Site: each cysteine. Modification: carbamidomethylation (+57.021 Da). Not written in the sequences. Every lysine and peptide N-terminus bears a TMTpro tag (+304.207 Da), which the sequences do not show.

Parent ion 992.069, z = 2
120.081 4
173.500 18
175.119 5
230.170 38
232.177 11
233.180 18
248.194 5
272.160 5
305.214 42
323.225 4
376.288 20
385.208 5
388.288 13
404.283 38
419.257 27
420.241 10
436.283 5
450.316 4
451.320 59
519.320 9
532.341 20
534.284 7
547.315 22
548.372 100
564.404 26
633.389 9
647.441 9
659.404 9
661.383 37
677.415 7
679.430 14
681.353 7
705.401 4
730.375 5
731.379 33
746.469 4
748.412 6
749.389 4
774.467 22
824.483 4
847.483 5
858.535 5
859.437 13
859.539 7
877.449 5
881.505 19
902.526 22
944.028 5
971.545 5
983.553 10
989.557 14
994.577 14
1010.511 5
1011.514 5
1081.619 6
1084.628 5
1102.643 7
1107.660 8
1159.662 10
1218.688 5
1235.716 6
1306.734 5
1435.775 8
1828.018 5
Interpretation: VQELQSLGFEPK, high, 99%
Theoretical neutral mass: 1982.1334 Da
Matched intensity: 55%
Cleavages seen: 11 of 11
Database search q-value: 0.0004
Organism: Rattus norvegicus
Measured neutral mass: 1982.123 Da
Order not fixed by the main ion series: none
Peak assignments:
m/z 548.372: y2+
m/z 451.320: y1+
m/z 305.214: tag ion
m/z 404.283: b1+
m/z 661.383: b3+
m/z 774.467: b4+
m/z 902.526: b5+
m/z 532.341: b2+
m/z 376.288: a1+
m/z 881.505: y5+
m/z 989.557: b6+
m/z 1159.662: b8+
m/z 983.553: prec-NH3++
m/z 659.404: y3-H2O+
m/z 633.389: a3+
m/z 1435.775: b10+
m/z 677.415: y3+
m/z 1102.643: b7+
m/z 1081.619: y7+
m/z 1084.628: b7-H2O+
m/z 1306.734: b9+
m/z 971.545: b6-H2O+
m/z 824.483: y4+
m/z 120.081: immonium F
m/z 746.469: a4+
Probably co-isolated: NDFIESLPNPVK, 2+, precursor 991.07. Ions: b2+ 534.284, y3+ 647.441, b3+ 681.353, y5+ 858.535, b6+ 1010.511

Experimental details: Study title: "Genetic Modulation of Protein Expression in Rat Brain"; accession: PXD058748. The sample was obtained from Rattus norvegicus. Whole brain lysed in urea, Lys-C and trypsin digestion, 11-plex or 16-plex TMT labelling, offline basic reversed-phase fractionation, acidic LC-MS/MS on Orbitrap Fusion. Experimental condition: material: whole brain. Protease for the digest: trypsin. Setup: Orbitrap Fusion, HCD.